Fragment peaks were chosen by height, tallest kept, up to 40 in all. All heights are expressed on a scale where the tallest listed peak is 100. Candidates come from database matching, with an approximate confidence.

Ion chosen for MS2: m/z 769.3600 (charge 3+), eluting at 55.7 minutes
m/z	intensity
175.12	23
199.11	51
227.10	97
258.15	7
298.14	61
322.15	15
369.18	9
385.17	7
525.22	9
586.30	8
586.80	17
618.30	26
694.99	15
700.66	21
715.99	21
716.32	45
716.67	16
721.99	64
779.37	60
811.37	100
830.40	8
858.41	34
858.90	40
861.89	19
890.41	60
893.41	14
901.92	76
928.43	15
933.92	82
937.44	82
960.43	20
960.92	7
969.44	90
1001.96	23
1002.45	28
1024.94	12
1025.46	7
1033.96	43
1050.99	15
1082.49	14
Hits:
1. AAPEASGTPSSDAVSRLEEEM(+15.99)R	99%
Mods: oxidation on M21; Molecular formula: C92H152N28O39S; Cleavages seen: 11 of 21; Organism: Homo sapiens
Assigned peaks:
175.12	23	y1
199.11	51	unassigned
227.10	97	unassigned
258.15	7	y2-CH4SO
298.14	61	int APE
322.15	15	y2
369.18	9	b4
385.17	7	int PEAS
525.22	9	unassigned
586.30	8	y10-CH4SO 2+
586.80	17	unassigned
618.30	26	y10 2+
694.99	15	unassigned
700.66	21	unassigned
715.99	21	unassigned
716.32	45	unassigned
716.67	16	unassigned
721.99	64	y20 3+
779.37	60	y14-CH4SO 2+
811.37	100	y14 2+
830.40	8	unassigned
858.41	34	y16-CH4SO 2+
858.90	40	y16-CH4SO 2+ iso1
861.89	19	y15 2+
890.41	60	y16 2+
893.41	14	unassigned
901.92	76	y17-CH4SO 2+
928.43	15	b19 2+
933.92	82	y17 2+
937.44	82	y18-CH4SO 2+
960.43	20	y18-H2O 2+
960.92	7	unassigned
969.44	90	y18 2+
1001.96	23	y19-CH4SO 2+
1002.45	28	unassigned
1024.94	12	unassigned
1025.46	7	y19-NH3 2+
1033.96	43	y19 2+
1050.99	15	unassigned
1082.49	14	y20 2+

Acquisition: The origin of the sample is Homo sapiens. Sample details: material: monocyte culture supernatant (secretome); method: SDS-PAGE in-gel digest, nanoLC-MS/MS Q Exactive HCD, label-free. Proteolytic enzyme: trypsin. Fragmented by HCD.